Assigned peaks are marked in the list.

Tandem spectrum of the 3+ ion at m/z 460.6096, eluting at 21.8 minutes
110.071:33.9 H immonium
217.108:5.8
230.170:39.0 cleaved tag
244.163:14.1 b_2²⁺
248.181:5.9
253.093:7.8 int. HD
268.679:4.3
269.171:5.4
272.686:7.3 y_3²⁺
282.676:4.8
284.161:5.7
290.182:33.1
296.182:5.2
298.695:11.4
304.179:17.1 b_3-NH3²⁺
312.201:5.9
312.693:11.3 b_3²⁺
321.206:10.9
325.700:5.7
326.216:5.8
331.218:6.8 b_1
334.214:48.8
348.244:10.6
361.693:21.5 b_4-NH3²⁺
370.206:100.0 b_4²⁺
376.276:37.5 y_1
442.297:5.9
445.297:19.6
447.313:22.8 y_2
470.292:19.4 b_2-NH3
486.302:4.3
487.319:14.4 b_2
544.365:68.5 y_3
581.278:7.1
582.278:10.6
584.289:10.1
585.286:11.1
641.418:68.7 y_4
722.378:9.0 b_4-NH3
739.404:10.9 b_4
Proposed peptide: (tmt)-TRHDPPAK(tmt) 99%
PTMs: a TMT 6/10/11-plex tag on the N-terminus and a TMT 6/10/11-plex tag on K8
Precursor error: -1.2 ppm
Source protein: Small ribosomal subunit protein mS26 (Mrps26, Q80ZS3)
Residues: 29-36
Species: Mus musculus
Neutral mass: 1378.807 Da

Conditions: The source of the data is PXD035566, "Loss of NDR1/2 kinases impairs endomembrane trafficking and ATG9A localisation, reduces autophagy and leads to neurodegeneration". The sample was sourced from Mus musculus. Experimental condition: strain: C57BL/6J background; material: hippocampus; time: postnatal day 20; extract: total proteome (phospho-enrichment flow-through), high-pH reversed-phase fraction; tmt mix: 5 control and 5 Ndr1/2 double knockout hippocampi; fraction: high-pH fraction 4. Protease: trypsin. Spectra were recorded on Orbitrap Eclipse using HCD fragmentation.